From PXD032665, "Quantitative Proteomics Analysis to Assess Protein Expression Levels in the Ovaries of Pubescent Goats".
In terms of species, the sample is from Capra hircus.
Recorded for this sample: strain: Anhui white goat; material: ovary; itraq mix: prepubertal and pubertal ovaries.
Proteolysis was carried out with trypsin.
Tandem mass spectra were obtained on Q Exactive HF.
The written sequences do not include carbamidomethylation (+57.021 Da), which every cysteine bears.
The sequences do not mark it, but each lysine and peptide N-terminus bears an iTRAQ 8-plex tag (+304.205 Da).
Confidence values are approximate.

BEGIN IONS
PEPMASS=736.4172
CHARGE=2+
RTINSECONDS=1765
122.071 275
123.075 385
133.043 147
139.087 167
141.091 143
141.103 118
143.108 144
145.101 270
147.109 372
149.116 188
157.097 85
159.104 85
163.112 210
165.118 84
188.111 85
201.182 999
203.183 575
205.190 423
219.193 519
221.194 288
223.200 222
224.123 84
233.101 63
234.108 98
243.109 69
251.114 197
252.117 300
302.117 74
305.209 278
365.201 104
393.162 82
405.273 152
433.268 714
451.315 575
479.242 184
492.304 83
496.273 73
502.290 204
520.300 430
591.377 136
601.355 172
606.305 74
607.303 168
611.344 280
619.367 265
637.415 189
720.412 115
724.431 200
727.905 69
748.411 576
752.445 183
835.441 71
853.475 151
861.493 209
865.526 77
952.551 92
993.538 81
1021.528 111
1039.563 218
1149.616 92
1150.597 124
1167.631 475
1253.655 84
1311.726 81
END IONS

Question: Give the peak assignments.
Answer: y1+ +K = 451.315, y2+ +C = 611.344, y3+ +L = 724.431, y4+ +E = 853.475, y6+ +SV = 1039.563, b1+ +Q = 433.268, b2+ +S = 520.300, b3+ +V = 619.367, b4+ +E = 748.411, b5+ +L = 861.493, b6+ +C = 1021.528, b2-H2O+ = 502.290, b3-H2O+ = 601.355, a1+ = 405.273, a2+ = 492.304, a3+ = 591.377, a4+ = 720.412, p-NH3++ = 727.905, imm C(cam) = 133.043, whole tag = 305.209

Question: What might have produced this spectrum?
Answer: QSVELCK
P(correct): 0.99

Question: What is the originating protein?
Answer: Clathrin heavy chain (CLTC, A0A452G538), residues 1523 to 1529 (shared; other genes: 4).

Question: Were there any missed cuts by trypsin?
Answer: No site was missed.

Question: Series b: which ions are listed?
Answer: b1, b2, b3, b4, b5 and b6.

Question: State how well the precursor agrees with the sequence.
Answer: Calc. m/z 736.4236, error -8.6 ppm.